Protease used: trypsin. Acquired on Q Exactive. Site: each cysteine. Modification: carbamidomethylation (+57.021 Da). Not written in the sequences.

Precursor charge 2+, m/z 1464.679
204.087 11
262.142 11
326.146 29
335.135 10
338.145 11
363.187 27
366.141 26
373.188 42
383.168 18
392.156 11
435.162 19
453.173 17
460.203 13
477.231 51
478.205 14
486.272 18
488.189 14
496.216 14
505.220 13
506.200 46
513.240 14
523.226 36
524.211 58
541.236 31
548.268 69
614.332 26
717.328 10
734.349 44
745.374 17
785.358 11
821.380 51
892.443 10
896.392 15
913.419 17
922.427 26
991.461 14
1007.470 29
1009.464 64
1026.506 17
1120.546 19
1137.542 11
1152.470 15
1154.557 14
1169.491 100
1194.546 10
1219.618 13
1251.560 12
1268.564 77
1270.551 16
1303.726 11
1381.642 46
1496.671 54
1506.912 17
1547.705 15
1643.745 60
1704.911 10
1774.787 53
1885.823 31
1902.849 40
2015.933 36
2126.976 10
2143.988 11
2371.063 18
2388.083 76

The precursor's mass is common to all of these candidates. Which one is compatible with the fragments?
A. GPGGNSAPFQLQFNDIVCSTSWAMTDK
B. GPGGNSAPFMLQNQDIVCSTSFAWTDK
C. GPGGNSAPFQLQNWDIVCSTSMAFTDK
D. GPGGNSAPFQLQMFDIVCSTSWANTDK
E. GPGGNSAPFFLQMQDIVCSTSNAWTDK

Best fit: D

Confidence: 90%
Ions assigned: y10 = 1169.491 | y11 = 1268.564 | y20 = 2388.083 | y5 = 548.268 | y9 = 1009.464 | y14 = 1643.745 | b7-NH3 = 524.211 | y13 = 1496.671 | y15 = 1774.787 | y4 = 477.231 | y7 = 821.380 | y12 = 1381.642 | y6 = 734.349 | int. PFQ = 373.188 | y16 = 1902.849 | b7-H2O = 523.226 | y17 = 2015.933 | y16-NH3 = 1885.823 | b7 = 541.236 | int. PGGN = 326.146 | y3 = 363.187 | b5-NH3 = 366.141 | y8 = 922.427 | int. PFQLQ = 614.332 | y20-NH3 = 2371.063 | b5 = 383.168 | int. PFQL = 486.272 | int. PFQLQM = 745.374 | b11 = 1026.506 | b10 = 913.419 | b6-NH3 = 453.173 | y10-NH3 = 1152.470 | b15 = 1547.705 | b10-NH3 = 896.392 | b12 = 1154.557 | a7 = 513.240 | y9-H2O = 991.461 | y4-NH3 = 460.203 | b12-NH3 = 1137.542 | b9 = 785.358 | y2 = 262.142 | y18 = 2143.988 | y18-NH3 = 2126.976 | y6-NH3 = 717.328 | y20^2 = 1194.546